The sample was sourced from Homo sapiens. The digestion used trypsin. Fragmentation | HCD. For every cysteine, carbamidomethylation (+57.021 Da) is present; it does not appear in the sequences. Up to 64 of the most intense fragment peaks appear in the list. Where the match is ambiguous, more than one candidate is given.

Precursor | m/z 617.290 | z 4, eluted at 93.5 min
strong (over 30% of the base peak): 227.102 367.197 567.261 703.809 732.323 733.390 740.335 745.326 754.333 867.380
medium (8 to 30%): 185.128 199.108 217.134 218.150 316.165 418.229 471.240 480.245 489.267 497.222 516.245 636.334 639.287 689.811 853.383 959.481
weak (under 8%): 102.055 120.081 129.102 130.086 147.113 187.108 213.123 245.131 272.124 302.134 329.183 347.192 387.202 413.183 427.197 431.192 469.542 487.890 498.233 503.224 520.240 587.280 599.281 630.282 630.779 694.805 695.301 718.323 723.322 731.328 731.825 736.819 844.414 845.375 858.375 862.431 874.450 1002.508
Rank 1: CPTFRREADGSETPEPFAAEAK [99%]
Modifications: only the fixed ones
Elemental formula: C105H160N30O37S
Theoretical neutral mass: 2465.1281 Da
Share of listed intensity explained: 77%
Bond coverage: 12 of 21
Identified fragments: 102.055: immonium E; 120.081: immonium F; 129.102: y1-18; 130.086: y1-17; 147.113: y1; 199.108: PT internal; 218.150: y2; 227.102: PE internal; 272.124: AAE internal; 316.165: PFA internal; 329.183: y3-18; 347.192: y3; 367.197: y7^2; 387.202: PFAA internal; 418.229: y4; 469.542: b12^3; 471.240: y9-18^2; 480.245: y9^2; 489.267: y5; 503.224: b13^3; 516.245: PFAAE internal; 567.261: b9^2; 587.280: PFAAEA internal; 630.282: b11-18^2; 630.779: b11-17^2; 636.334: y6; 639.287: b11^2; 694.805: b12-18^2; 695.301: b12-17^2; 703.809: b12^2; 733.390: y7; 745.326: b13-18^2; 754.333: b13^2; 844.414: y8-18; 858.375: b15-18^2; 862.431: y8; 867.380: b15^2; 959.481: y9